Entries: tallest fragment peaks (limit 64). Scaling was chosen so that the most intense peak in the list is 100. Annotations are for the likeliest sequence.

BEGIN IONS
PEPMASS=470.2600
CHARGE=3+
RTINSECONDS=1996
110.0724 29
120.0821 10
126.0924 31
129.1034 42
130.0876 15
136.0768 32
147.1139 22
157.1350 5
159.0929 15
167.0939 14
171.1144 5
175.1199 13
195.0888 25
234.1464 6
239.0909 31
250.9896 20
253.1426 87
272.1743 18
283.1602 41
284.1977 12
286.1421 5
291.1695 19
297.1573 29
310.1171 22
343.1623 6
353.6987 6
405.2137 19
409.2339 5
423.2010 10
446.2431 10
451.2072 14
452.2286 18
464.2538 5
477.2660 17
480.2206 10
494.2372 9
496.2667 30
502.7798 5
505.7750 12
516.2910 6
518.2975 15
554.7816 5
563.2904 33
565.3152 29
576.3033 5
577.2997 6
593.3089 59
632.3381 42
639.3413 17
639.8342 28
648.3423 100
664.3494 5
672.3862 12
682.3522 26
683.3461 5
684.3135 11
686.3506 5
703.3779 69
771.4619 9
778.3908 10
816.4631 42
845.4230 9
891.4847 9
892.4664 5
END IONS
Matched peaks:
mz,ion
147.1139,y1
234.1464,y2
291.1695,y3
405.2137,y4
518.2975,y5
632.3381,y6
703.3779,y7
816.4631,y8
477.2660,y9²⁺
505.7750,y10²⁺
563.2904,y11²⁺
284.1977,b2
593.3089,b5
297.1573,b5²⁺
353.6987,b6²⁺
891.4847,b8
446.2431,b8²⁺
502.7798,b9²⁺
129.1034,y1-H2O
130.0876,y1-NH3
686.3506,y7-NH3
554.7816,y11-NH3²⁺
565.3152,a5
464.2538,p-H2O³⁺
310.1171,internal DGH
423.2010,internal DGHL
110.0724,immonium H
Peptide call: [+42.0106]-IKDGHLANLNGSK 98%
Elemental formula: C60H101N19O20
Cleavages seen: 11 of 12
Neutral mass: 1407.758 Da

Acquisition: Sample from Homo sapiens. The sample was digested using trypsin. Fragmented by HCD.